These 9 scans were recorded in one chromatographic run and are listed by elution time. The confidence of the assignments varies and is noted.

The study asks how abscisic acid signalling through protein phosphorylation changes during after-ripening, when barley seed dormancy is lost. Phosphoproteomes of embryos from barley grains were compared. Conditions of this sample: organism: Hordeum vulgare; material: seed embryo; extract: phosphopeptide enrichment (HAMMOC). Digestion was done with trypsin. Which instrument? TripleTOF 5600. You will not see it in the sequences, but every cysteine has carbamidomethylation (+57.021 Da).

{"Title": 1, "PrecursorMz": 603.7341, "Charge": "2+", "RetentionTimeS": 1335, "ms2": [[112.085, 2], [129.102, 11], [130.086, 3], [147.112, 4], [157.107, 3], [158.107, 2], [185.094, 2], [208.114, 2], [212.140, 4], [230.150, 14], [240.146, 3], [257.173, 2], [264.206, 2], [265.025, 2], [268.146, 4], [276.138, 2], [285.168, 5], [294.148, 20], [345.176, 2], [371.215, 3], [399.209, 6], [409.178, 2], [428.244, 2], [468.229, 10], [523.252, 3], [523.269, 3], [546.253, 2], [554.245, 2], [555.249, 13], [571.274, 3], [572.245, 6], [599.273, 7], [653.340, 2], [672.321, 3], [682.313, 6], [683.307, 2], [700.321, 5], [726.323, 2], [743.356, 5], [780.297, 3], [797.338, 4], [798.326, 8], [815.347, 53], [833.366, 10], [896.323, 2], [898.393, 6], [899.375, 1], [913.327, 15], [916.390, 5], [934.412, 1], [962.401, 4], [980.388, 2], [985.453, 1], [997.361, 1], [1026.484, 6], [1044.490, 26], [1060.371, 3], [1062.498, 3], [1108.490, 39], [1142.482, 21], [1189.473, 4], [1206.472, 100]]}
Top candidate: RQNS(+79.97)MTDM(+15.99)K, almost certain
Modified residues: phosphorylation on S4 and oxidation on M8 | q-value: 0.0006 | Order taken from the database: R1-Q2, S4-T6
Assignments:
m/z 129.102: y1-H2O
m/z 130.086: y1-NH3
m/z 147.112: y1
m/z 230.150: y2-CH4SO
m/z 257.173: a2
m/z 268.146: b2-NH3
m/z 276.138: y2-H2O
m/z 285.168: b2
m/z 294.148: y2
m/z 345.176: y3-CH4SO
m/z 371.215: a3
m/z 399.209: b3
m/z 409.178: y3
m/z 468.229: b4-H3PO4
m/z 599.273: b5-H3PO4
m/z 700.321: b6-H3PO4
m/z 780.297: b6-H2O
m/z 815.347: b7-H3PO4
m/z 913.327: b7
m/z 962.401: b8-H3PO4
m/z 1060.371: b8
m/z 1206.472: precursor

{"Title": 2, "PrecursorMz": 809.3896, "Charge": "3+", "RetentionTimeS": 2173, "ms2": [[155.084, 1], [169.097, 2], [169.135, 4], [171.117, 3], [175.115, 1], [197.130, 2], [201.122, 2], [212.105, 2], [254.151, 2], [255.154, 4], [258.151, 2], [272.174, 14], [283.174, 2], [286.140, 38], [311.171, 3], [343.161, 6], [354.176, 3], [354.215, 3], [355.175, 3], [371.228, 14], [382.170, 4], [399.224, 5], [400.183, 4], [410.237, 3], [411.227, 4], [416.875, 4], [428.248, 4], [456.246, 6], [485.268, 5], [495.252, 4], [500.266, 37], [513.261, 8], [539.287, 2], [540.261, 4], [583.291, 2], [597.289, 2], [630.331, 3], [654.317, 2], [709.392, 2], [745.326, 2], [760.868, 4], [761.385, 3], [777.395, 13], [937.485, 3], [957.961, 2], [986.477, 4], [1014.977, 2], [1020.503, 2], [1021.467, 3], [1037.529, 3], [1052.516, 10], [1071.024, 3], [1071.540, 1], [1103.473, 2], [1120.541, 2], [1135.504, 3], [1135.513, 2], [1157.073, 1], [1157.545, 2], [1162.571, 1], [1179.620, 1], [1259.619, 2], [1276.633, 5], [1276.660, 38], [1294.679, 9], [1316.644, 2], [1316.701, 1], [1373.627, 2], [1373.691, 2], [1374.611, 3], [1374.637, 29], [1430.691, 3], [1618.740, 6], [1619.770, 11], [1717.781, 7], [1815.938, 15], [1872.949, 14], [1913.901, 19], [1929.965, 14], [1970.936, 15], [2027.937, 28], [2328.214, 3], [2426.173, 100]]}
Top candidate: LGDLGGPVVEDPAAPNSRT(+79.97)PMPR, more likely than not; LGDLGGPVVEDPAAPNS(+79.97)RTPMPR, less likely
Positional isomers that this scan does not fully resolve.
Assignments, assuming the first:
m/z 169.097: int PA
m/z 169.135: int PV-CO
m/z 197.130: int PV
m/z 212.105: int PN
m/z 254.151: int GPV
m/z 272.174: y2
m/z 286.140: b3
m/z 311.171: int GGPV
m/z 343.161: int GDLG
m/z 354.176: int AAPN
m/z 371.228: a4
m/z 399.224: b4
m/z 428.248: a5
m/z 456.246: b5
m/z 495.252: b6-H2O
m/z 500.266: y4
m/z 513.261: b6
m/z 583.291: y5-H3PO4
m/z 709.392: b8
m/z 745.326: y13²⁺
m/z 760.868: y14-H3PO4²⁺
m/z 937.485: b10
m/z 1037.529: y9-H3PO4
m/z 1052.516: b11
m/z 1071.024: y20²⁺
m/z 1135.504: y9
m/z 1179.620: y11-H3PO4
m/z 1276.660: y12-H3PO4
m/z 1374.637: y12
m/z 1619.770: y15-H3PO4
m/z 1717.781: y15
m/z 1815.938: y17-H3PO4
m/z 1872.949: y18-H3PO4
m/z 1913.901: y17
m/z 1929.965: y19-H3PO4
m/z 1970.936: y18
m/z 2027.937: y19

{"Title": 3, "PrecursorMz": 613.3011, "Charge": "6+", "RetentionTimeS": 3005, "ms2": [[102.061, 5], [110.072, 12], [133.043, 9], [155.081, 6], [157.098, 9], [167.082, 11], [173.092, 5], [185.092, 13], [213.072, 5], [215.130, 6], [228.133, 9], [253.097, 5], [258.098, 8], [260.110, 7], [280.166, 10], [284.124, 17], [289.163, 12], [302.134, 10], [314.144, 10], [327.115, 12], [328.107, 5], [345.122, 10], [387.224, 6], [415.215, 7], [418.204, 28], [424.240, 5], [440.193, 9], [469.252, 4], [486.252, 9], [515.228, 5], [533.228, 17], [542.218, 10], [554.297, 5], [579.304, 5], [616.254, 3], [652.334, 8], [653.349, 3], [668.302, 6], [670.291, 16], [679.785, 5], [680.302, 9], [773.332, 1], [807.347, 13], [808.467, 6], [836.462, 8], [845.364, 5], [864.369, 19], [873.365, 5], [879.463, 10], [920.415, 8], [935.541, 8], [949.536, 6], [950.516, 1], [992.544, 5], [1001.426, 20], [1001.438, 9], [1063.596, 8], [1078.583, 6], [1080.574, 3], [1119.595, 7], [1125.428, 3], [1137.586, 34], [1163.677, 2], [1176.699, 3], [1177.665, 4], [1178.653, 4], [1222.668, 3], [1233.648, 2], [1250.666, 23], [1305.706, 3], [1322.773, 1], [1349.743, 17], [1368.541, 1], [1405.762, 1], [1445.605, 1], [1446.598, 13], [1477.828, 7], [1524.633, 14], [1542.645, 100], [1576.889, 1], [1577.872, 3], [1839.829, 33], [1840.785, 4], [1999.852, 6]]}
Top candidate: ATEIAIVTHGSGIVQVVCPSIPSGAGGDHGHHDEGGR, almost certain
Modified residues: only the fixed ones | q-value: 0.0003 | Order taken from the database: A1-T2, I6-S11, P19-I21, G24-D28, G35-R37
Assignments:
m/z 110.072: immonium H
m/z 133.043: immonium C(cam)
m/z 155.081: b2-H2O
m/z 157.098: int PS-CO
m/z 167.082: int PS-H2O
m/z 173.092: b2
m/z 185.092: int PS
m/z 228.133: int VQ
m/z 284.124: b3-H2O
m/z 289.163: y3
m/z 302.134: b3
m/z 345.122: int CPS
m/z 387.224: a4
m/z 415.215: b4
m/z 418.204: y4
m/z 486.252: b5
m/z 515.228: y5-H2O
m/z 533.228: y5
m/z 670.291: y6
m/z 679.785: y14²⁺
m/z 807.347: y7
m/z 864.369: y8
m/z 920.415: y19²⁺
m/z 1001.426: y9
m/z 1080.574: b11
m/z 1119.595: b12-H2O
m/z 1137.586: b12
m/z 1250.666: b13
m/z 1349.743: b14
m/z 1445.605: y15
m/z 1477.828: b15
m/z 1524.633: y16-H2O
m/z 1542.645: y16
m/z 1576.889: b16
m/z 1839.829: y19
m/z 1999.852: y20

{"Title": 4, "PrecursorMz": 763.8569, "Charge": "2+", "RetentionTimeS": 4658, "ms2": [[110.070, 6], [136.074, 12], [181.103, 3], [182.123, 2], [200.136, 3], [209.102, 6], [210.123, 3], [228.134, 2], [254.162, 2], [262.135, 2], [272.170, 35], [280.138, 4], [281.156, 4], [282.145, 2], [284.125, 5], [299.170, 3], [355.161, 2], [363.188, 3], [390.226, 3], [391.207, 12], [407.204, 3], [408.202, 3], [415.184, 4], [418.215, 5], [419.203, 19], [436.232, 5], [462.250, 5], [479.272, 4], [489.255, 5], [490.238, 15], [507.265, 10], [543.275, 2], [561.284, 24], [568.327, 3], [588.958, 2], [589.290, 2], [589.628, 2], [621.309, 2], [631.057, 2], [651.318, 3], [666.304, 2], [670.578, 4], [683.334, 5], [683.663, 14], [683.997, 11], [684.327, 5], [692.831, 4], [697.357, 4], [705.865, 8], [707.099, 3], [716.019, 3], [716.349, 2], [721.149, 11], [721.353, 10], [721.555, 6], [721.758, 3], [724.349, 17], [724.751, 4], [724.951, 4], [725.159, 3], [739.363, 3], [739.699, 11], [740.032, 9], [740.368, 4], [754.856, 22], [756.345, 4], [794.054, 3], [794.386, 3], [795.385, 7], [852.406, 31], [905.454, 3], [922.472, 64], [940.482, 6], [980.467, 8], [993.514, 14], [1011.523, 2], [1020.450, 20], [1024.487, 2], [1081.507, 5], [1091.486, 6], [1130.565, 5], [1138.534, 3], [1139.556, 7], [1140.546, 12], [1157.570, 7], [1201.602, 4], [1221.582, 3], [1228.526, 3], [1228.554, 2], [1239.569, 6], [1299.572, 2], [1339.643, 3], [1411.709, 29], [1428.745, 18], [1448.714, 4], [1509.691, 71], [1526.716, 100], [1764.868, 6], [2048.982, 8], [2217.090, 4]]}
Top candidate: QVAHAPQELNS(+79.97)PR, almost certain
Modified residues: phosphorylation on S11 | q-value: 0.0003 | Order taken from the database: Q1-V2, P6-E8, L9-S11, P12-R13
Assignments:
m/z 110.070: immonium H
m/z 200.136: a2
m/z 210.123: b2-H2O
m/z 228.134: b2
m/z 254.162: y2-H2O
m/z 272.170: y2
m/z 280.138: int AHA
m/z 281.156: b3-H2O
m/z 282.145: b3-NH3
m/z 299.170: b3
m/z 355.161: int PQE
m/z 418.215: b4-H2O
m/z 419.203: b4-NH3
m/z 436.232: b4
m/z 479.272: a5
m/z 489.255: b5-H2O
m/z 490.238: b5-NH3
m/z 507.265: b5
m/z 568.327: y5-H3PO4
m/z 666.304: y5
m/z 697.357: y6-H3PO4
m/z 754.856: precursor-H2O²⁺
m/z 922.472: y8-H3PO4
m/z 993.514: y9-H3PO4
m/z 1020.450: y8
m/z 1091.486: y9
m/z 1130.565: y10-H3PO4
m/z 1157.570: b11-H3PO4
m/z 1201.602: y11-H3PO4
m/z 1228.554: y10
m/z 1299.572: y11
m/z 1526.716: precursor

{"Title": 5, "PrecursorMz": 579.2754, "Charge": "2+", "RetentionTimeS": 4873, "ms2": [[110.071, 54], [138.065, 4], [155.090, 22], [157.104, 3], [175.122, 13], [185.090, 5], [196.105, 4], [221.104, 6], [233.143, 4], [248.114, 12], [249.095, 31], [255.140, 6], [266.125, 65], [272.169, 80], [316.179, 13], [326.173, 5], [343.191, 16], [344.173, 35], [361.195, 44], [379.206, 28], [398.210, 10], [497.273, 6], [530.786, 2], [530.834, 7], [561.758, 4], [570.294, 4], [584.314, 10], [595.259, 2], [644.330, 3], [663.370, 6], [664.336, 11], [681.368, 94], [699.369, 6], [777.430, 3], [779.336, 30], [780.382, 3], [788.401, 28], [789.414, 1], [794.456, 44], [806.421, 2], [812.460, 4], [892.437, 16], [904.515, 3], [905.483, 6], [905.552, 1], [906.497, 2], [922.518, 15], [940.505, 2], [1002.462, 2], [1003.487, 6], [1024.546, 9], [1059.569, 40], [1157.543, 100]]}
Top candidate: HQLPSVGS(+79.97)PR, almost certain
Modified residues: phosphorylation on S8 | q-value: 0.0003 | Order taken from the database: H1-Q2, P4-S5, V6-S8
Assignments:
m/z 110.071: immonium H
m/z 175.122: y1
m/z 185.090: int PS
m/z 248.114: b2-H2O
m/z 249.095: b2-NH3
m/z 266.125: b2
m/z 272.169: y2
m/z 361.195: b3-H2O
m/z 379.206: b3
m/z 398.210: y4-H3PO4
m/z 584.314: y6-H3PO4
m/z 595.259: y5
m/z 681.368: y7-H3PO4
m/z 779.336: y7
m/z 788.401: b8-H3PO4
m/z 794.456: y8-H3PO4
m/z 892.437: y8
m/z 922.518: y9-H3PO4
m/z 1002.462: y9-H2O
m/z 1157.543: precursor

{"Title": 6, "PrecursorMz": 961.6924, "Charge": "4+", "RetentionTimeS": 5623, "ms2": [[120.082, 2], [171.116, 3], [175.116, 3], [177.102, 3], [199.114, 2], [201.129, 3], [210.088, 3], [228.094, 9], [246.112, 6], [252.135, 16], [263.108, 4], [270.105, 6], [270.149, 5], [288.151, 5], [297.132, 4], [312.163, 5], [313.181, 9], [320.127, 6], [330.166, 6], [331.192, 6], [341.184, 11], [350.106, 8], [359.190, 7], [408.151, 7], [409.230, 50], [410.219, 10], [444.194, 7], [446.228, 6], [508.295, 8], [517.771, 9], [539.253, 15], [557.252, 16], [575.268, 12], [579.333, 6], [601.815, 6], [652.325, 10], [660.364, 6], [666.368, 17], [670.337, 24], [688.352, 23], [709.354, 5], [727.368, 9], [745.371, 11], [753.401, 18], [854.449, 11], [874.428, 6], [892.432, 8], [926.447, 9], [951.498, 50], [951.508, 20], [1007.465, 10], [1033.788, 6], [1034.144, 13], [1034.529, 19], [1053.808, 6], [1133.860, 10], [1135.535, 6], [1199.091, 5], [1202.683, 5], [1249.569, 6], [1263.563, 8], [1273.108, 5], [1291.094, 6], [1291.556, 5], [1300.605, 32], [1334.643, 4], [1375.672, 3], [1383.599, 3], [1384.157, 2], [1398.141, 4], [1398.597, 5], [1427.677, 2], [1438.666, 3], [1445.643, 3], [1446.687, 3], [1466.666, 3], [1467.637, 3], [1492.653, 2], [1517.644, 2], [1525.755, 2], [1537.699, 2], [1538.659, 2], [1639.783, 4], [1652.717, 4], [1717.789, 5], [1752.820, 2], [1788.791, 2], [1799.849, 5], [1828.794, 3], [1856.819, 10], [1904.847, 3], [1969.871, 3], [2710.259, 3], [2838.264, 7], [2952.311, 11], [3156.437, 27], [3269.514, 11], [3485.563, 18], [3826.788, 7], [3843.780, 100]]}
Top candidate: ASSLSELGFDAGGASSGFFRPVADGCPAT(+79.97)PTSSAVPHR, almost certain
Modified residues: phosphorylation on T29 | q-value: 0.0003 | Order taken from the database: A1-S3, G13-A14, S15-F19, R20-D24, G25-C26, P27-T29, P36-H37
Assignments:
m/z 120.082: immonium F
m/z 175.116: y1
m/z 228.094: b3-H2O
m/z 246.112: b3
m/z 330.166: int LSE
m/z 341.184: b4-H2O
m/z 359.190: b4
m/z 409.230: y3
m/z 446.228: b5
m/z 508.295: y4
m/z 517.771: y10-H3PO4²⁺
m/z 557.252: b6-H2O
m/z 575.268: b6
m/z 579.333: y5
m/z 601.815: y12-H3PO4²⁺
m/z 666.368: y6
m/z 670.337: b7-H2O
m/z 688.352: b7
m/z 727.368: b8-H2O
m/z 745.371: b8
m/z 753.401: y7
m/z 854.449: y8
m/z 874.428: b9-H2O
m/z 892.432: b9
m/z 951.498: y9
m/z 1007.465: b10
m/z 1033.788: y30³⁺
m/z 1034.529: y10-H3PO4
m/z 1135.535: b12
m/z 1263.563: b14
m/z 1291.094: y24²⁺
m/z 1300.605: y12
m/z 1334.643: y27-H3PO4²⁺
m/z 1383.599: y27²⁺
m/z 1398.141: b29-H3PO4²⁺
m/z 1427.677: y29-H3PO4²⁺
m/z 1446.687: b30-H3PO4²⁺
m/z 1467.637: y29-H2O²⁺
m/z 1517.644: y14
m/z 1717.789: b36-H3PO4²⁺
m/z 1788.791: b19
m/z 1799.849: y35²⁺
m/z 2952.311: y29
m/z 3156.437: y31
m/z 3269.514: y32
m/z 3485.563: y34

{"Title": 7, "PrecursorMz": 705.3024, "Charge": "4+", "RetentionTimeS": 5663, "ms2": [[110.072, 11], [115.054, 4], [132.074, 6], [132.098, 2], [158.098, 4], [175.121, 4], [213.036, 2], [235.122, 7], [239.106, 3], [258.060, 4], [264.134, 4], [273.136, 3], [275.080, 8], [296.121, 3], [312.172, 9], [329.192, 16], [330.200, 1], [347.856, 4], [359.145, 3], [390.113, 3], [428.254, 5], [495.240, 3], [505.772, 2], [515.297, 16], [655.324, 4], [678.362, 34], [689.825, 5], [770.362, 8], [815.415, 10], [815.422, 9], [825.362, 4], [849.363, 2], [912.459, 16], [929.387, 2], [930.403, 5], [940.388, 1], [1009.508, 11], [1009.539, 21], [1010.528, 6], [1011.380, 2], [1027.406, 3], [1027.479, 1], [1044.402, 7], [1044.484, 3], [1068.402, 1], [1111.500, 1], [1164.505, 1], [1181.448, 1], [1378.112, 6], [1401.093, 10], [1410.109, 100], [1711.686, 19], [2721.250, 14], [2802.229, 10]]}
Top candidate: NCDQSRPADHTAM(+15.99)QT(+79.97)PPHYSVPGR, more likely than not; NCDQSRPADHT(+79.97)AM(+15.99)QTPPHYSVPGR, less likely
Positional isomers that this scan does not fully resolve.
Assignments, assuming the first:
m/z 110.072: immonium H
m/z 175.121: y1
m/z 275.080: b2
m/z 312.172: y3-NH3
m/z 329.192: y3
m/z 390.113: b3
m/z 428.254: y4
m/z 515.297: y5
m/z 678.362: y6
m/z 770.362: y14-H3PO4²⁺
m/z 815.415: y7
m/z 912.459: y8
m/z 929.387: b8
m/z 1009.508: y9
m/z 1027.406: b9-NH3
m/z 1044.402: b9
m/z 1711.686: b15-H3PO4

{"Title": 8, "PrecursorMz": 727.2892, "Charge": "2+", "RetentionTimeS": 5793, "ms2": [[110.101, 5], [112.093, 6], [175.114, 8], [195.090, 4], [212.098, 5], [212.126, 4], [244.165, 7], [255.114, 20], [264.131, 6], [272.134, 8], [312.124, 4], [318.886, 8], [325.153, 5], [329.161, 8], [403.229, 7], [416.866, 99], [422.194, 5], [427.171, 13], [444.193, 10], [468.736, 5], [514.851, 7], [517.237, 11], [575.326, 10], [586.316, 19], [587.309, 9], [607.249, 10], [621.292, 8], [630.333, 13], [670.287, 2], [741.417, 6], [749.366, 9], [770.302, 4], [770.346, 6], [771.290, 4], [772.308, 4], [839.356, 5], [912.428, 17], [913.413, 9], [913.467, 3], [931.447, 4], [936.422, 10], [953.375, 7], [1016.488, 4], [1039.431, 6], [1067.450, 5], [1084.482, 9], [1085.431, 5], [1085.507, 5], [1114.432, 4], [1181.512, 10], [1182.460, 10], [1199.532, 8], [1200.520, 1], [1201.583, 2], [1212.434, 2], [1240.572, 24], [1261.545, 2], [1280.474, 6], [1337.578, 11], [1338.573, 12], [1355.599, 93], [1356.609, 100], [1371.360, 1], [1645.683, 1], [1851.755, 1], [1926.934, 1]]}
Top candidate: DRGDYYGGS(+79.97)LDR, almost certain
Modified residues: phosphorylation on S9 | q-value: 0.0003 | Order taken from the database: D4-Y5, G7-S9, L10-R12
Assignments:
m/z 255.114: b2-NH3
m/z 272.134: b2
m/z 329.161: b3
m/z 403.229: y3
m/z 607.249: b5
m/z 749.366: y7-H3PO4
m/z 770.302: b6
m/z 912.428: y8-H3PO4
m/z 953.375: b9-H3PO4
m/z 1084.482: y10-H3PO4
m/z 1182.460: y10
m/z 1240.572: y11-H3PO4
m/z 1338.573: y11

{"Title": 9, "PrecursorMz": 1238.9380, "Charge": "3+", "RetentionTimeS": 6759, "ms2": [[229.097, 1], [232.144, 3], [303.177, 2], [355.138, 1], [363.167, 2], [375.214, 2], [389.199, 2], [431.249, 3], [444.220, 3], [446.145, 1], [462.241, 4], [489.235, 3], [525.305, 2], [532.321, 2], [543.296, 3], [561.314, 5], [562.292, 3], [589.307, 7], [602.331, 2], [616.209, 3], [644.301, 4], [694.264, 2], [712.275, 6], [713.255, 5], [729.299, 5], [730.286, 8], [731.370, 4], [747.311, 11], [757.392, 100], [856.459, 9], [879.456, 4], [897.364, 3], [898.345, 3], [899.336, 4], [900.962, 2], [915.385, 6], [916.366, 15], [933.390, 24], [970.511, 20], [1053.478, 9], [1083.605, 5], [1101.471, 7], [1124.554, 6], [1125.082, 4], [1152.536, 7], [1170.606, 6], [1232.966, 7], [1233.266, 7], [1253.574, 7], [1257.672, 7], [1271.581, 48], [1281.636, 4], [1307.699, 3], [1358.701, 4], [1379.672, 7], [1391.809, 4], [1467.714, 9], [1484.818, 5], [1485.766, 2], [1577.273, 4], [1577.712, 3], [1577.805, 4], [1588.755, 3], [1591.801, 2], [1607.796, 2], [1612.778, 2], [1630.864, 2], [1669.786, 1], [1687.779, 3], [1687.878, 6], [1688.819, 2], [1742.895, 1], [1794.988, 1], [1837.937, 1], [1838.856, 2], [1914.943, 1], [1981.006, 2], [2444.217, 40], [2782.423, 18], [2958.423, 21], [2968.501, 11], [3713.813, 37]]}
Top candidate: NNCGSTIWPAGIPVGGGFELGSGQTSSINVPAGTQAGR, almost certain
Modified residues: only the fixed ones | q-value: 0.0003 | Order taken from the database: C3-G4, T6-I7, P9-A10, G11-I12, P13-V14, G15-E19, L20-Q24, P31-A32, G33-Q35, G37-R38
Assignments:
m/z 229.097: b2
m/z 232.144: y2
m/z 303.177: y3
m/z 446.145: b4
m/z 589.307: y6
m/z 616.209: b6-H2O
m/z 729.299: b7-H2O
m/z 730.286: b7-NH3
m/z 747.311: b7
m/z 757.392: y8
m/z 856.459: y9
m/z 900.962: y19²⁺
m/z 915.385: b8-H2O
m/z 916.366: b8-NH3
m/z 933.390: b8
m/z 970.511: y10
m/z 1083.605: y11
m/z 1101.471: b10
m/z 1124.554: y24²⁺
m/z 1170.606: y12
m/z 1233.266: precursor-NH3³⁺
m/z 1253.574: b12-H2O
m/z 1257.672: y13
m/z 1271.581: b12
m/z 1358.701: y14
m/z 1467.714: b14
m/z 1591.801: y33²⁺
m/z 1612.778: y17-H2O
m/z 2444.217: y26
m/z 2782.423: y30
m/z 2958.423: b30
m/z 2968.501: y31